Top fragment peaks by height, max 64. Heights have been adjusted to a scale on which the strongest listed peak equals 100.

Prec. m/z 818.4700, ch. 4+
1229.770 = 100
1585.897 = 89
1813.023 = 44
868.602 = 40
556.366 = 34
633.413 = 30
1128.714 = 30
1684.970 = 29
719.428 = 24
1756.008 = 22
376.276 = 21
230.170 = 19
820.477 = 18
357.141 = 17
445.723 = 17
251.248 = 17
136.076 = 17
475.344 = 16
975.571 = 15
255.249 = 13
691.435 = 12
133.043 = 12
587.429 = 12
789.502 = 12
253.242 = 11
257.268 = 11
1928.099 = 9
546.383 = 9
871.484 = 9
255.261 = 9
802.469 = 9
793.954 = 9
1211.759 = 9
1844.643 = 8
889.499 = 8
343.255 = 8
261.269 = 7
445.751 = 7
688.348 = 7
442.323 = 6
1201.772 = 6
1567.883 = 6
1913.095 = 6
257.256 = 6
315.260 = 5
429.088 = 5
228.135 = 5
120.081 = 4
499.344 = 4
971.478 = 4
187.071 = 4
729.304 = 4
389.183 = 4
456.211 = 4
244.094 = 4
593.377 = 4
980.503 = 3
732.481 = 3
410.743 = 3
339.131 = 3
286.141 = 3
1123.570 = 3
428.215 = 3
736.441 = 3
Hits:
  [+229.1629]-K[+229.1629]PALPYTPGSDVAGVVDAVGEGVSAVK[+229.1629] 0.99
Modifications: a TMT 6/10/11-plex tag on the N-terminus, a TMT 6/10/11-plex tag on K1 and a TMT 6/10/11-plex tag on K27
Formula: C139[13C]12H247N32[15N]3O44
Monoisotopic mass: 3269.8480 Da
Precursor mass error: +0.9 ppm
Intensity explained: 64%
From protein: Crystallin, zeta (quinone reductase) (A0A3Q2G0L5)
Location: 61-87
Observed mass: 3269.851 Da
Ion assignments:
- 1229.770: b7+
- 1585.897: b11+
- 1813.023: b14+
- 868.602: b4+
- 633.413: y4+
- 1128.714: b6+
- 1684.970: b12+
- 1756.008: b13+
- 376.276: y1+
- 230.170: whole tag
- 357.141: int. PGSD
- 136.076: imm Y
- 475.344: y2+
- 975.571: y8+
- 587.429: b1+
- 789.502: y6+
- 546.383: y3+
- 793.954: y15++
- 1211.759: b7-H2O+
- 1201.772: a7+
- 1567.883: b11-H2O+
- 228.135: int. VAG
- 187.071: int. DA
- 456.211: int. PGSDV
- 244.094: int. GEG
- 732.481: y5+
- 286.141: int. DVA

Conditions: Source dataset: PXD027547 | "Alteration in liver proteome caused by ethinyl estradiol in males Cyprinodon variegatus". The sample is from Cyprinodon variegatus. Sample conditions: run type: fraction series; material: liver; sex: male; TMT mix: 5 ethinyl estradiol 100 ng/L pools and 5 solvent control (DMSO) pools; time: 7 days exposure. Protease: trypsin. MS/MS acquired on LTQ Orbitrap Elite.